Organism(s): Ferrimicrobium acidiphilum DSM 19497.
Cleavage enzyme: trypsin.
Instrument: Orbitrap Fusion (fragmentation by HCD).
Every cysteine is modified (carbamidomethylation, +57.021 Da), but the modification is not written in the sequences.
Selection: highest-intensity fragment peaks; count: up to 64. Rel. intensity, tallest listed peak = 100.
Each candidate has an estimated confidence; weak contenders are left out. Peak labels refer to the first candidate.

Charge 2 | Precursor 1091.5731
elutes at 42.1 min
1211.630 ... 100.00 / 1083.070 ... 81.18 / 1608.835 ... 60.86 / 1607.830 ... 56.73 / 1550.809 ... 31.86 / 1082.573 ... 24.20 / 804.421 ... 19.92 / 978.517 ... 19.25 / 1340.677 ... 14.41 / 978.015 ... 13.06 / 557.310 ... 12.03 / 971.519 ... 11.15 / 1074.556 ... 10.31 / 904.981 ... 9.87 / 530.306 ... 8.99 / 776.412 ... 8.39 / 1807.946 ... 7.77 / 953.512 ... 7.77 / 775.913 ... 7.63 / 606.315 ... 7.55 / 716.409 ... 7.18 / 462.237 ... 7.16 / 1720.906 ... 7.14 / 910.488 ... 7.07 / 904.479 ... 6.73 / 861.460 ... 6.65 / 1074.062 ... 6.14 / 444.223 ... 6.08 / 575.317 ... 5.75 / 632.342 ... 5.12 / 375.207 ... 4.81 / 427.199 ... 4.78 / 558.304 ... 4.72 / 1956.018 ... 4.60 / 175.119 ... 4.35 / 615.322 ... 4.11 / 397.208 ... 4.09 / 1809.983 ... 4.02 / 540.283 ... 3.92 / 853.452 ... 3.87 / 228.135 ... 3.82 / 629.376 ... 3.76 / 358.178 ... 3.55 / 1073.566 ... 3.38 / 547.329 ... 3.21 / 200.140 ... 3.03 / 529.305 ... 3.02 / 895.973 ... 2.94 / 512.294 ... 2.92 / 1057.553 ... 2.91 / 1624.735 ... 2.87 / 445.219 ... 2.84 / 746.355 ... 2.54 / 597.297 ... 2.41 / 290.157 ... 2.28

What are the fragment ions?
175.119: y1
530.306: y5
629.376: y6
716.409: y7
910.488: y9
1057.553: y10
1211.630: y12
606.315: y12²⁺
1340.677: y13
1550.809: y15
775.913: y15²⁺
1607.830: y16
804.421: y16²⁺
1720.906: y17
1807.946: y18
904.479: y18²⁺
978.015: y19²⁺
228.135: b2
375.207: b3
462.237: b4
575.317: b5
632.342: b6
971.519: b9
895.973: y18-NH3²⁺
358.178: b3-NH3
444.223: b4-H2O
557.310: b5-H2O
615.322: b6-NH3
953.512: b9-H2O
200.140: a2
547.329: a5
1082.573: prec-H2O²⁺
1083.070: prec-NH3²⁺
397.208: internal-GPLE
776.412: y15²⁺+i
904.981: y18²⁺+i
978.517: y19²⁺+i
1608.835: y16+i

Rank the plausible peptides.
QVFSIGPLEPGFGHSVGNALR
Confidence in the match: confident
Competing matches: none found

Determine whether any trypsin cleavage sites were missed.
No missed sites.

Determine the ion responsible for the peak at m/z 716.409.
The ion at m/z 716.409 is y7, corresponding to the last 7 residues (SVGNALR), charge 1+.